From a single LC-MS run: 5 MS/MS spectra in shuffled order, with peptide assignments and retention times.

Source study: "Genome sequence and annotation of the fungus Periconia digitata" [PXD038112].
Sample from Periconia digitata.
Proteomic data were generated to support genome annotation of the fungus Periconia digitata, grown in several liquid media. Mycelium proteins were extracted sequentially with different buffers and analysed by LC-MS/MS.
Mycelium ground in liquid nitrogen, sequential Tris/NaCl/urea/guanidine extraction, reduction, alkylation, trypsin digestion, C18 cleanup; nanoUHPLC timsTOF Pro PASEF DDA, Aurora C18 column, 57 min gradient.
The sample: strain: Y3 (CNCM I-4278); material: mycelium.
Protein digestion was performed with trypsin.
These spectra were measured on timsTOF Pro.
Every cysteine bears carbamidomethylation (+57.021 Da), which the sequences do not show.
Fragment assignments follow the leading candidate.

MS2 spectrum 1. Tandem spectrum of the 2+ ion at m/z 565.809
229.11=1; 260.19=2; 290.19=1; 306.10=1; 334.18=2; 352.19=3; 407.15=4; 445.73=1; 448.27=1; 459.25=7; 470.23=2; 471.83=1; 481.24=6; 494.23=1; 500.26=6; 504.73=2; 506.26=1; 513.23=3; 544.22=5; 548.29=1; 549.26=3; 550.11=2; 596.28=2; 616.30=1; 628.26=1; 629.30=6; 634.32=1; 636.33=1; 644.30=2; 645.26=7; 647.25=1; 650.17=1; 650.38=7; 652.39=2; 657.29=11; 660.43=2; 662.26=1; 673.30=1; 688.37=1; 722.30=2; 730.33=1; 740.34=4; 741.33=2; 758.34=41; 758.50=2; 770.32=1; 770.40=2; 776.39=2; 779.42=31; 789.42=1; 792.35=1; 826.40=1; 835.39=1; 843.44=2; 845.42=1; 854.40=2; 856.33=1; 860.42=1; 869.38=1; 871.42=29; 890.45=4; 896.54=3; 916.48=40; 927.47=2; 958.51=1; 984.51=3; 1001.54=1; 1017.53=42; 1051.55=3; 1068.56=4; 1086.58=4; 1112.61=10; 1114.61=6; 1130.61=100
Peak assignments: y5 650.38; y6 779.42; y7 916.48; y8 1017.53; b4 481.24; b5 644.30; b6 758.34; b7 871.42; b8 984.51; y8-H2O++ 500.26; b7-NH3 854.40; a5 616.30; precursor 1130.61; internal-EYN 407.15
Proposed sequence: ITHEYNIIK [99%]
Recorded at 12.8 min

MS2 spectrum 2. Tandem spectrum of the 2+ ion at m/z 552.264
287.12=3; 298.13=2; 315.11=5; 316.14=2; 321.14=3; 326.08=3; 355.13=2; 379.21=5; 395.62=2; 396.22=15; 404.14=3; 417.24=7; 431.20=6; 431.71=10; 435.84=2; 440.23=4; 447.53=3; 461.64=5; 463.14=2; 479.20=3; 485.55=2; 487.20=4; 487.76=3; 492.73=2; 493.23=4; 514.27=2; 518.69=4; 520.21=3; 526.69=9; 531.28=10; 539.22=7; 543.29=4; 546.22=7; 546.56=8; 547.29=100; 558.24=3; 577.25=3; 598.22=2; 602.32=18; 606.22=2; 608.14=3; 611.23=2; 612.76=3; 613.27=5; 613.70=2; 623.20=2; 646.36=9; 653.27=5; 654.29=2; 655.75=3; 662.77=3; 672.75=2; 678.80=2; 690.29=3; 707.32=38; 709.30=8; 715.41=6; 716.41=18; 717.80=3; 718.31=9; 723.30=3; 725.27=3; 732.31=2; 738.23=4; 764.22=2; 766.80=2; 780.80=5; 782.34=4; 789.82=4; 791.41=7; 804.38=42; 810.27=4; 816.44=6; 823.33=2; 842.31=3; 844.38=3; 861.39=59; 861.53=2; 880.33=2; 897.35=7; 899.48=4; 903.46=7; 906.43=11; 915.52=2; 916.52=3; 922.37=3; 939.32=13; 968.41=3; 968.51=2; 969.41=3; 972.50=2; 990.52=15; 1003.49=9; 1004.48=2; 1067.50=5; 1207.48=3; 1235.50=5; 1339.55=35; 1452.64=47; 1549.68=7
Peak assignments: y3 379.21; y5 547.29; y6 707.32; y7 804.38; y8 861.39; y8++ 431.20; b6 654.29; b8 782.34; y6-NH3 690.29; b5-H2O 539.22
Proposed sequence: ELGPCPAGFR [99%]
Recorded at 20.5 min

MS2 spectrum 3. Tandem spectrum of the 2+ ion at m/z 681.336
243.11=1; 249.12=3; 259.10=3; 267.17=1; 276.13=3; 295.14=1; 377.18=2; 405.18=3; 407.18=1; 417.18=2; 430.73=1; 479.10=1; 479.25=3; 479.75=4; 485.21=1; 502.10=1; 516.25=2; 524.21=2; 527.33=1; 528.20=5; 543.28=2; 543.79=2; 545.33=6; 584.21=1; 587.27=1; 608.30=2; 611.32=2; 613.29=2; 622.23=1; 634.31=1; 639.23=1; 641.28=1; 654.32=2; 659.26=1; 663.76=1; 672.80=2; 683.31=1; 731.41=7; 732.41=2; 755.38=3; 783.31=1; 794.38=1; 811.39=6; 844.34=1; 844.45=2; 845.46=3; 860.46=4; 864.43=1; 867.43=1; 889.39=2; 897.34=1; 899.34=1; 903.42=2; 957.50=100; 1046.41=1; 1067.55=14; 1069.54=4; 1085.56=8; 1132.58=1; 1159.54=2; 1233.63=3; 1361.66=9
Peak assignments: y5 545.33; y6 731.41; y7 860.46; y7++ 430.73; y8 957.50; y8++ 479.25; y9 1085.56; y9++ 543.28; b3 405.18; y9-H2O 1067.55; y10-NH3++ 608.30; a2 249.12; a3 377.18; internal-FQ 276.13
Proposed sequence: EFQPEWDLLGK [99%]
Recorded at 35.9 min

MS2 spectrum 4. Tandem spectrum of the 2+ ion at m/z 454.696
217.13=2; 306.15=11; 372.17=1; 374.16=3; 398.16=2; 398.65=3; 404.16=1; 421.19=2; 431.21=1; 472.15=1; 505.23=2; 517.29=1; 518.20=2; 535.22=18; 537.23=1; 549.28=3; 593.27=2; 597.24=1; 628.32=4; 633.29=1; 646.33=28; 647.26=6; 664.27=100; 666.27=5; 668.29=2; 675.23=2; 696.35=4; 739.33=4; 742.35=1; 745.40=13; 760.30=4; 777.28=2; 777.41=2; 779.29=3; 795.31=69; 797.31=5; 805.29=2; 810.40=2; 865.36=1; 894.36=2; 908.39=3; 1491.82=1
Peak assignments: y3 421.19; y4 535.22; y5 664.27; y6 795.31; y6++ 398.16; y3-NH3 404.16; y4-NH3 518.20; precursor 908.39
Proposed sequence: LMENDMR [95%]
Recorded at 11.3 min

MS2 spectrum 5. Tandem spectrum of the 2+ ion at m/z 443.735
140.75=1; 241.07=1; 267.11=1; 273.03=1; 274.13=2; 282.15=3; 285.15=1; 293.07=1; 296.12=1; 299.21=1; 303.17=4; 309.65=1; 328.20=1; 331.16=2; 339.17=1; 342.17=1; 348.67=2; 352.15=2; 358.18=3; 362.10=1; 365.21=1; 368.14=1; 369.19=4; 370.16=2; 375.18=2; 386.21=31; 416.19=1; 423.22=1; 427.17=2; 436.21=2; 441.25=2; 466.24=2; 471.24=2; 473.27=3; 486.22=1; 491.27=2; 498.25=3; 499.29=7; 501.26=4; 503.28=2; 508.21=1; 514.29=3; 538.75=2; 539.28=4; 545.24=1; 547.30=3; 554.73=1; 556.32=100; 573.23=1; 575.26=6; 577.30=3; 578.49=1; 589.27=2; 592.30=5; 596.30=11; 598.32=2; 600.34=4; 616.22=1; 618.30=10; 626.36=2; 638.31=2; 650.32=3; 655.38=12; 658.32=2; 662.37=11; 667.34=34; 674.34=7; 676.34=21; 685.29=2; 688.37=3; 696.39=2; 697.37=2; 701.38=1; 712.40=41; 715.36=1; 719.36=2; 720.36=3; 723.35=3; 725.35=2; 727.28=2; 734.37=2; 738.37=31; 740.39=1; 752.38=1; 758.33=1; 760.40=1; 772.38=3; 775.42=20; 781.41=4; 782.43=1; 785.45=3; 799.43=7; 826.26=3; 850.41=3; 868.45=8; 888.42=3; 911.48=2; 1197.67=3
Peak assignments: y4 386.21; y5 499.29; y6 556.32; y7 655.38; y7++ 328.20; y8 712.40; y9 799.43; b4 331.16; b6 501.26; b7 598.32; y9-H2O 781.41; b5-H2O 370.16; a6 473.27
Proposed sequence: SSGVGLPGGR [99%]
Recorded at 12.5 min